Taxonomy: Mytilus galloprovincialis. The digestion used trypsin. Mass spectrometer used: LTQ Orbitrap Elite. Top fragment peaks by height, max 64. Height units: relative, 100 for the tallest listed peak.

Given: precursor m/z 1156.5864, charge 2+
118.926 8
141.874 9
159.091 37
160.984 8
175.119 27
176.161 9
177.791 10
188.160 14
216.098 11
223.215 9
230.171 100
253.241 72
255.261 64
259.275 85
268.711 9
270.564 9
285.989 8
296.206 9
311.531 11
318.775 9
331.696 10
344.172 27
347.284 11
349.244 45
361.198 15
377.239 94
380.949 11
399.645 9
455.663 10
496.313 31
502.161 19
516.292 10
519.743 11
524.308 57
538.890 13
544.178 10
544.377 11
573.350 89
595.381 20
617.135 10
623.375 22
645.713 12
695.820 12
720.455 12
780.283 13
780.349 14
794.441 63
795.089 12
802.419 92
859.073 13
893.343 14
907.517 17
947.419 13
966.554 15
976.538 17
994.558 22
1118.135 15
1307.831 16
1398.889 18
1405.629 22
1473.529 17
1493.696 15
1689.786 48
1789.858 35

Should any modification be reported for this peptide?
Yes, the peptide carries a TMT 6/10/11-plex tag on the N-terminus.

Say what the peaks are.
175.119 -> y1 +R, 361.198 -> y2 +W, 573.350 -> y4 +VL, 802.419 -> y6 +ND, 1689.786 -> y14, 377.239 -> b1 +[+229.1629]-F, 524.308 -> b2 +F, 623.375 -> b3 +V, 794.441 -> b5 +GN, 907.517 -> b6 +L, 994.558 -> b7 +S, 344.172 -> y2-17, 976.538 -> b7-18, 349.244 -> a1, 496.313 -> a2, 595.381 -> a3, 966.554 -> a7, 216.098 -> internal NT, 159.091 -> immonium W, 230.171 -> intact tag

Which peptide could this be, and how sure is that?
[+229.1629]-FFVGNLSWNTDNDVLWR (very strong, 99%)

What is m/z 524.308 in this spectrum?
The signal at m/z 524.308 corresponds to b2, namely the first 2 residues (FF), charge 1+.

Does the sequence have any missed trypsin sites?
No site was missed.

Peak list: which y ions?
y1, y2, y4, y6 and y14.

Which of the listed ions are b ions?
b1, b2, b3, b5, b6 and b7.